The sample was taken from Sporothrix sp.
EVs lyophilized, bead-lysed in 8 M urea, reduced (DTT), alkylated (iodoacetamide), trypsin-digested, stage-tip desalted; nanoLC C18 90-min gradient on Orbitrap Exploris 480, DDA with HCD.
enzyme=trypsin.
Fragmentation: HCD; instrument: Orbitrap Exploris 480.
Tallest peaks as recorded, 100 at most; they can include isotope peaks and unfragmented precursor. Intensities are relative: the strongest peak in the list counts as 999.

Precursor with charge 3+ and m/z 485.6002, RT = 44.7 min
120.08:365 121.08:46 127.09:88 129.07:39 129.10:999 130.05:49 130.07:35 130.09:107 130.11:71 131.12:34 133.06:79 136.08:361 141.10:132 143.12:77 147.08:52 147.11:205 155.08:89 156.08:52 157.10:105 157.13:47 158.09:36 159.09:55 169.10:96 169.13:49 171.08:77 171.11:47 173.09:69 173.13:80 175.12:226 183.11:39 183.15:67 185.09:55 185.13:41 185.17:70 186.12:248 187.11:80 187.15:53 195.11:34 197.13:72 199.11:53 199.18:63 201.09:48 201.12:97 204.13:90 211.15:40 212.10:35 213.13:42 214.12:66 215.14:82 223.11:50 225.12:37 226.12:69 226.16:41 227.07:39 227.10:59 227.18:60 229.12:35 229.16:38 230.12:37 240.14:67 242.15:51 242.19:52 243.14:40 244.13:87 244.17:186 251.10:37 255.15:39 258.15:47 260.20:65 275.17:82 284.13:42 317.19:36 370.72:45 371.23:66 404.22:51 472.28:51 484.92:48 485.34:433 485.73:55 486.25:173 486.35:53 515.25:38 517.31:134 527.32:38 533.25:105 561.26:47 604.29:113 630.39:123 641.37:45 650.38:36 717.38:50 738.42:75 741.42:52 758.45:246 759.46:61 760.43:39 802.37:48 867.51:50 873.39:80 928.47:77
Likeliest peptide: GVLKEPNLAEEAGK, 99%
Modifications: none | Order not fixed by the main ion series: G1-V2, L3-E5, P6-N7
Fragment assignments:
a2: 129.10
y1-NH3: 130.09
y1: 147.11
b2: 157.10
y2-H2O: 186.12
y2-NH3: 187.11
y2: 204.13
a3: 242.19
y3-NH3: 258.15
y3: 275.17
LKE internal: 371.23
y4: 404.22
y5-H2O: 515.25
b5: 527.32
y5: 533.25
y6: 604.29
y7: 717.38
b7: 738.42
y9: 928.47
Probably co-isolated: NVQISLAAR (2+, m/z 486.29): y1 175.12, b2 214.12, y3 317.19, y5 517.31, y6 630.39, y7 758.45